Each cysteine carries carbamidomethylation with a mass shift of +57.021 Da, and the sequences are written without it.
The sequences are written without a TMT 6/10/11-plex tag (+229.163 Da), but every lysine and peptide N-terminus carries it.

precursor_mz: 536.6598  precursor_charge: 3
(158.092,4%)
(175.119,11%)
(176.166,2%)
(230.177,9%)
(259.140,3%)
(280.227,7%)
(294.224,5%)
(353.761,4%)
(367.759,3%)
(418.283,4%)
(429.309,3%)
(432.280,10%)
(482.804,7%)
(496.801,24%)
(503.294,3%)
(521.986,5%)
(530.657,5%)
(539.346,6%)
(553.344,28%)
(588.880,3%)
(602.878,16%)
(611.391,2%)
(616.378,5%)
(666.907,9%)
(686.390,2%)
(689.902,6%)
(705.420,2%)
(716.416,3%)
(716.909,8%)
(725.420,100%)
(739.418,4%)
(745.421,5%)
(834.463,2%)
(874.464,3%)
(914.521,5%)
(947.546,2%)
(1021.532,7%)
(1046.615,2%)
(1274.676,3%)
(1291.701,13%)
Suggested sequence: KFEELVQTR
Posterior probability: 99%
PTMs: only the fixed ones | Chemical formula: C67[13C]8H124N16[15N]2O20 | Matched intensity: 41% | Bond coverage: 8 of 8 | Source protein: Chaperone protein DnaK (dnaK, P0A6Z0)
Matched peaks:
553.344 b5++
496.801 b4++
602.878 b6++
175.119 y1
432.280 b3++
666.907 b7++
1021.532 y8
745.421 y6
294.224 b1++
530.657 p-H2O+++
616.378 y5
158.092 y1-NH3
874.464 y7
503.294 y4
259.140 y2-NH3
367.759 b2++

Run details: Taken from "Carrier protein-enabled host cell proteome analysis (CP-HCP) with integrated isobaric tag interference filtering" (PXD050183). Material from Escherichia coli was analysed. Protein digestion was performed with trypsin. Instrument: Orbitrap Fusion (fragmentation by HCD).